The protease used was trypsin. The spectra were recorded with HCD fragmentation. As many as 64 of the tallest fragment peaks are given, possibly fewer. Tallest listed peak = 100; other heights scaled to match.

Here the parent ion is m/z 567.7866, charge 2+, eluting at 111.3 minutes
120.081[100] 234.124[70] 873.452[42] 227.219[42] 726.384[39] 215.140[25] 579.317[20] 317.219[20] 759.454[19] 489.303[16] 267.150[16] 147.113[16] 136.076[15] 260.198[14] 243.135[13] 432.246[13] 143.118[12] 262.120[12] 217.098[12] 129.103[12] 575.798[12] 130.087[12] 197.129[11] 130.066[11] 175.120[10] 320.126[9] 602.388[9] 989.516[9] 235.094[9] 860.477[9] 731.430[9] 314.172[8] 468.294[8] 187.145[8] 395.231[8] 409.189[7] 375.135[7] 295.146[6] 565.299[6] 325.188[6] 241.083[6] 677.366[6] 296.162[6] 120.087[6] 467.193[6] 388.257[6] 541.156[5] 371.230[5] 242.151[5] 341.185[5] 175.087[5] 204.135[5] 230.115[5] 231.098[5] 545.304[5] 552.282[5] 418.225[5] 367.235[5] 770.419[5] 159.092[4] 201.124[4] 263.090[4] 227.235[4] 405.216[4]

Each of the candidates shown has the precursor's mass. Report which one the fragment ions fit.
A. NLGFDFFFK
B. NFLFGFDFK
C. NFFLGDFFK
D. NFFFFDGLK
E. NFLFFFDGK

D
Looking at matched b and y ions, we get 1 for A, 3 for B, 5 for C, 9 for D and 4 for E.

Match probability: 99%
Peak assignments: 120.08 -> F immonium, 129.10 -> y1-H2O, 130.09 -> y1-NH3, 147.11 -> y1, 234.12 -> a2, 260.20 -> y2, 262.12 -> b2, 267.15 -> internal FF-CO, 295.15 -> internal FF, 317.22 -> y3, 320.13 -> internal FDG, 409.19 -> b3, 432.25 -> y4, 467.19 -> internal FFDG, 579.32 -> y5, 726.38 -> y6, 873.45 -> y7
Further peaks fit a co-eluting peptide: EIAVSTLEEELTQLK, charge 3, m/z 568.31; its peaks: 243.14 -> b2, 314.17 -> b3, 388.26 -> y3, 489.30 -> y4, 602.39 -> y5, 731.43 -> y6, 860.48 -> y7, 989.52 -> y8